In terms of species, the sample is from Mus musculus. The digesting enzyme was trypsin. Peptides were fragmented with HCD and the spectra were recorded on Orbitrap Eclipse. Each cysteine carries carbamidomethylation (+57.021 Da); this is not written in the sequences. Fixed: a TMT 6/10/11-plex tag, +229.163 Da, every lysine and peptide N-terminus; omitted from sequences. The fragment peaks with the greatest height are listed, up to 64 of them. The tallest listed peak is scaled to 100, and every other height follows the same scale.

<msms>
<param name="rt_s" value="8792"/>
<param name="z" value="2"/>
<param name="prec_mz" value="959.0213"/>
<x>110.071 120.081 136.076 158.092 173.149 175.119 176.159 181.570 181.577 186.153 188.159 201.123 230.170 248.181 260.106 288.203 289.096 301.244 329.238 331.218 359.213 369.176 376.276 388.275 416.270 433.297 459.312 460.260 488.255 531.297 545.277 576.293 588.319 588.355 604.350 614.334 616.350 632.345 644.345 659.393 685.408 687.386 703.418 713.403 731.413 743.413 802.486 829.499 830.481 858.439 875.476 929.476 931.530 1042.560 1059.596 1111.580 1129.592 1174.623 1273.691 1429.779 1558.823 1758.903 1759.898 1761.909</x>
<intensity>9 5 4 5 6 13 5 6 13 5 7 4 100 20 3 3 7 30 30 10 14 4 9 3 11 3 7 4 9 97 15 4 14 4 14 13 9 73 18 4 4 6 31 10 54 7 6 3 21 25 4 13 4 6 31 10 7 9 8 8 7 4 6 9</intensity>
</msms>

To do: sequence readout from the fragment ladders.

In neutral form, the 2+ precursor at m/z 959.0213 has a mass of 1916.028 Da.

We read the y series from the C-terminus, starting from water plus a proton (19.018):
y1 175.119: +156.101 = R
y2 288.203: +113.084 = L/I
y4 576.293: +288.090 = a gap that fits C(+57.02) + Q (order open)
y? 875.476: +299.183 = a gap that fits L/I + W (order open)
y? 1059.596: +184.120 = a gap that fits A + L/I (order open)
y? 1174.623: +115.027 = D
y? 1273.691: +99.068 = V
y? 1429.779: +156.088 = a gap that fits R, or G + V (order open)
y? 1558.823: +129.044 = E
Remainder from the last y ion to MH+: 358.21 = E with the terminal +229.16

b series, N-terminal end first, starting from the mass of a proton (1.007):
b1 359.213: +358.206 = E with the terminal +229.16
b2 488.255: +129.042 = E
b3 545.277: +57.022 = G
b4 644.345: +99.068 = V
b5 743.413: +99.068 = V
b6 858.439: +115.026 = D
b7 929.476: +71.037 = A
b8 1042.560: +113.084 = L/I
b9 1129.592: +87.032 = S

Between the cleavages of b 1129.592 and y 576.293, by the precursor mass: 212.16 = a gap that fits L/I + V (order open)

Partial sequence: EEGVVDALS(212.16 Da)(288.090 Da)LR. L = Leu or Ile.

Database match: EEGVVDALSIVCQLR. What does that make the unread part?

Gap 212.16 -> IV (212.152)
Gap 288.090 -> C(cam)Q (288.089)
Its calculated mass is 1916.024 Da, and the precursor gives 1916.028.

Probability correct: 99%
Interpreted peaks:
- 158.092: y1-NH3
- 175.119: y1
- 230.170: intact tag
- 288.203: y2
- 331.218: a1
- 359.213: b1
- 460.260: a2
- 488.255: b2
- 545.277: b3
- 576.293: y4
- 616.350: a4
- 644.345: b4
- 743.413: b5
- 858.439: b6
- 875.476: y7
- 929.476: b7
- 1042.560: b8
- 1059.596: y9
- 1111.580: b9-H2O
- 1129.592: b9
- 1174.623: y10
- 1273.691: y11
- 1429.779: y13
- 1558.823: y14